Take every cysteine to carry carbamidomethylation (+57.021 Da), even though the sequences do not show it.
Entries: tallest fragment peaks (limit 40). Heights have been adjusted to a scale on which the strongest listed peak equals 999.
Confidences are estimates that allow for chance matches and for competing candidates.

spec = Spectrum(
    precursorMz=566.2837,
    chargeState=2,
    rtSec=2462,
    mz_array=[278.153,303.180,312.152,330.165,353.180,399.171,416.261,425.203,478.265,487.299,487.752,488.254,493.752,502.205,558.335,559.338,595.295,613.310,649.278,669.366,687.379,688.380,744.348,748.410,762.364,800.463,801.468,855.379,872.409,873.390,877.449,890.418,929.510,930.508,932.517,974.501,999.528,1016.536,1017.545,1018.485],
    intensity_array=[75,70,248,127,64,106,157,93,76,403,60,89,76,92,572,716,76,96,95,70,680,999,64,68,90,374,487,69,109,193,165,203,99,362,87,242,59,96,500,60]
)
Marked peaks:
y4 502.205
y5 +F 649.278
y6 +L 762.364
y7 +Q 890.418
y8 +Q 1018.485
y6-H2O 744.348
y7-H2O 872.409
y7-NH3 873.390
b3-NH3 353.180
Peptide: LQQLFNHTM
ID confidence: 0.90
Also possible: none
Mods: none
Monoisotopic mass: 1130.5543 Da
Measured neutral mass: 1130.553 Da
Stretches of unproven order: N6-M9

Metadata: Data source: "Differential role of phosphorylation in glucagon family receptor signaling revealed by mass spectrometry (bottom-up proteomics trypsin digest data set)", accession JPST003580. Source species: Homo sapiens. Sample conditions: strain: FreeStyle 293-F; material: cells; treatment: glucagon (1-29); dose: 1 µM; time: 10 min. The protease used was trypsin.